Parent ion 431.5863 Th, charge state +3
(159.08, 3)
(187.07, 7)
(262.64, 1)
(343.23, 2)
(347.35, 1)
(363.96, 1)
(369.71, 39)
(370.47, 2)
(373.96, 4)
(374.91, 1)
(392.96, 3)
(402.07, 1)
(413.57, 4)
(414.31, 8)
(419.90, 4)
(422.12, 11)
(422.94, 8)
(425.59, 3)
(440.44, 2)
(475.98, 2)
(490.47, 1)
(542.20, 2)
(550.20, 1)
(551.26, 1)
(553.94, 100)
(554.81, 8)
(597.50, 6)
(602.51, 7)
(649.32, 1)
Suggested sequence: VSPRPTLQAAPR
Match probability: 99%
Molecular formula: C56H97N19O16; Monoisotopic mass: 1291.7361 Da; Precursor error: +0.8 ppm; Intensity explained: 74%; Bonds covered: 3 of 11; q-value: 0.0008; Measured neutral mass: 1291.737 Da
Fragment ions: 553.94 y10++, 369.71 y10+++, 422.12 b4-H2O, 414.31 y4, 187.07 b2, 597.50 y11++, 159.08 a2

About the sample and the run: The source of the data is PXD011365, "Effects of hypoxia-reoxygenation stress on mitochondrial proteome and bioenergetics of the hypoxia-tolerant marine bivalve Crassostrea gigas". The sample comes from Magallana gigas. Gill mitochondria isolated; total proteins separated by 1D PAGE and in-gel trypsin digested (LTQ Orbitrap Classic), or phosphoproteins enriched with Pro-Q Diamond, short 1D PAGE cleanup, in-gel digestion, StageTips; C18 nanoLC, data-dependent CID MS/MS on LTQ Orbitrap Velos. The sample: material: gill mitochondria; extract: phosphoprotein-enriched mitochondrial proteins. Digested with trypsin. The peptide ions were fragmented by CID. Fragment tolerance: 0.5 m/z.